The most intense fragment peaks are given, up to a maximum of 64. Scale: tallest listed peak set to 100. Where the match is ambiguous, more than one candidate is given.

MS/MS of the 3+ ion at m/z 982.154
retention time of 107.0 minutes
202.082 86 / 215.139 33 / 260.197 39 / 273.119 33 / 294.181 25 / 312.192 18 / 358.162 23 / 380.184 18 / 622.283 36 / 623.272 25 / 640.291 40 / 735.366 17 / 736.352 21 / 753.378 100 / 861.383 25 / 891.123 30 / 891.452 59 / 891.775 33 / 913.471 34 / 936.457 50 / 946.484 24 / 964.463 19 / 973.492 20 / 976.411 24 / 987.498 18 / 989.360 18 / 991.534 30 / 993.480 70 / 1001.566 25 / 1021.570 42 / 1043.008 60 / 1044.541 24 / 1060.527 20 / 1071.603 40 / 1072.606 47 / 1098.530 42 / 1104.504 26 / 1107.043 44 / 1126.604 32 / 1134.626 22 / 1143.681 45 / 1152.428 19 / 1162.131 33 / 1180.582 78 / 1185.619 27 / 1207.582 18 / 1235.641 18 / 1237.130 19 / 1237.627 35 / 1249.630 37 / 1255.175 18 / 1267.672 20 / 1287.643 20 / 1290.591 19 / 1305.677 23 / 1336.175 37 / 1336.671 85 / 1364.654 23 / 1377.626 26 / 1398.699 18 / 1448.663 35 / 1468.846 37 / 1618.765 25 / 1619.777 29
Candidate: SDAPTLFQVNGPVGLKSWKDYCYDLK
Reliability: 90%
Chemical formula: C135H202N32O40S
Calculated monoisotopic mass: 2943.4477 Da
Explained intensity: 32%
Precursor neutral mass: 2943.440 Da
Residues the ladder does not order: S1-A3, G11-V13, G14-L15, K16-D24, L25-K26
Fragment matches: 260.197 is y2, 623.272 is y5-H2O, 936.457 is y16++, 993.480 is y17++, 1043.008 is y18++, 1098.530 is y19-NH3++, 1107.043 is y19++, 1180.582 is y20++, 1237.130 is y21++, 1237.627 is y21++ M+1, 1287.643 is y22++, 1336.175 is y23++, 1336.671 is y23++ M+1, 1448.663 is y11, 1618.765 is y13, 1619.777 is y13 M+1

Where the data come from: Proteins were proteolysed with trypsin.